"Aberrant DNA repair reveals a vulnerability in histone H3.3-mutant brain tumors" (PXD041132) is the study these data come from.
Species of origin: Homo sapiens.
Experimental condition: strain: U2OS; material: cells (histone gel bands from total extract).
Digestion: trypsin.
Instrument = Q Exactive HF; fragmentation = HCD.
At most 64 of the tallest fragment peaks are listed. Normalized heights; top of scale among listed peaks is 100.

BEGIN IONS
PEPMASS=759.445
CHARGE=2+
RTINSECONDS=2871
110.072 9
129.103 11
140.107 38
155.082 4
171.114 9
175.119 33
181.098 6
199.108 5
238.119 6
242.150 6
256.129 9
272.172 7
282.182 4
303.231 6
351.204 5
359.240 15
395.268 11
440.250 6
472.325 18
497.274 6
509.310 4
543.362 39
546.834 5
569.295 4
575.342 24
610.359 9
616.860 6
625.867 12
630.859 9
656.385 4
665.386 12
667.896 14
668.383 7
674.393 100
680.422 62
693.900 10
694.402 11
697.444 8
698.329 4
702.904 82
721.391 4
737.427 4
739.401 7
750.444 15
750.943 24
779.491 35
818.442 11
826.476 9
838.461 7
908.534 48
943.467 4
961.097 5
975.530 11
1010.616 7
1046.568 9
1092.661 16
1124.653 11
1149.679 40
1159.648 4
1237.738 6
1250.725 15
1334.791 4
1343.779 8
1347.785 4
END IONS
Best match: LGPTGK[+56.0262]EVHALK[+56.0262]R
Estimated confidence: good, 90%
Chemical formula: C68H116N20O19
Explained intensity: 79%
Neutral mass: 1516.875 Da
Residues whose order the peaks leave open: none
Assigned peaks: 175.12 = y1 | 359.24 = y2 | 472.33 = y3 | 543.36 = y4 | 680.42 = y5 | 779.49 = y6 | 908.53 = y7 | 1092.66 = y8 | 546.83 = y8^2+ | 1149.68 = y9 | 575.34 = y9^2+ | 1250.73 = y10 | 625.87 = y10^2+ | 1347.79 = y11 | 674.39 = y11^2+ | 702.90 = y12^2+ | 171.11 = b2 | 610.36 = b6 | 739.40 = b7 | 975.53 = b9 | 1046.57 = b10 | 1159.65 = b11 | 1343.78 = b12 | 616.86 = y10-18^2+ | 665.39 = y11-18^2+ | 693.90 = y12-18^2+ | 351.20 = b4-18 | 721.39 = b7-18 | 750.44 = p-18^2+ | 155.08 = int(GP) | 181.10 = int(PT-18) | 199.11 = int(PT) | 238.12 = int(GPT-18) | 242.15 = int(GK[+56.0262]) | 256.13 = int(GPT) | 440.25 = int(PTGK[+56.0262]) | 569.30 = int(PTGK[+56.0262]E) | 110.07 = H immonium | 694.40 = y12-18^2+ iso1 | 750.94 = p-18^2+ iso1